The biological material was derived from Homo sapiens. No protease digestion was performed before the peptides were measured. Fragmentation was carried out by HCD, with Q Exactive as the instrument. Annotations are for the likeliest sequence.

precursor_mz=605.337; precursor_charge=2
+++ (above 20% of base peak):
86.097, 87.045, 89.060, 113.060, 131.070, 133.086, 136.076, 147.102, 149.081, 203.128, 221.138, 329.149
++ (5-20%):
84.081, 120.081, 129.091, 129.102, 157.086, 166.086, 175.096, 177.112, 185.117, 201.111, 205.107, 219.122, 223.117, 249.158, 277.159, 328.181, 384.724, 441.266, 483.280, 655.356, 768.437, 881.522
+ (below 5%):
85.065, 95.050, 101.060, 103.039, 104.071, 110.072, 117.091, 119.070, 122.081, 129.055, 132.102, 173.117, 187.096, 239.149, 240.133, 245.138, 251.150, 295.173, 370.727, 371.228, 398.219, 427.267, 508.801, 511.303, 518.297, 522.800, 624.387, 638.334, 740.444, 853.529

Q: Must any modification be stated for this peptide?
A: None.

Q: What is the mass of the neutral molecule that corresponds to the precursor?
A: Take the m/z, subtract 1.00728, multiply what remains by 2, and you get 1208.659 Da.

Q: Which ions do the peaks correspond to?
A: 86.097 = imm(L/I), 136.076 = imm(Y), 329.149 = y2+, 441.266 = b7++, 655.356 = b5+, 881.522 = b7+, 768.437 = b6+, 84.081 = imm(K-NH3), 120.081 = imm(F), 384.724 = b6++, 328.181 = b5++, 166.086 = y1+, 110.072 = imm(H), 522.800 = b8++, 240.133 = b2-H2O+, 638.334 = b5-NH3+, 853.529 = a7+, 740.444 = a6+, 511.303 = int FIHI, 518.297 = b4+, 398.219 = int FIH

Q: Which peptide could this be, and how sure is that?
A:
1. KEFIHILYF	very high

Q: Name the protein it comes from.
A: Actin-related protein 10 (ACTR10, Q9NZ32), residues 69 to 77.